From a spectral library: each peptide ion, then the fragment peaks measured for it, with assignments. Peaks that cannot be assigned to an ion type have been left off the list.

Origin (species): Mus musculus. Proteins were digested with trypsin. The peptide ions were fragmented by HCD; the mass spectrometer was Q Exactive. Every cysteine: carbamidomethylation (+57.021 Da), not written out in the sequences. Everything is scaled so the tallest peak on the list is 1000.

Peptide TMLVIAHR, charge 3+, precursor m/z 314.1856
72.082;239 "Imm-V"
74.061;358 "a1"
86.097;1000 "Imm-L/I"
104.053;121 "Imm-M"
175.119;215 "y1"
205.101;309 "a2"
312.178;89 "y2"
383.216;272 "y3"
496.299;527 "y4"
595.367;190 "y5"
Match probability: 99%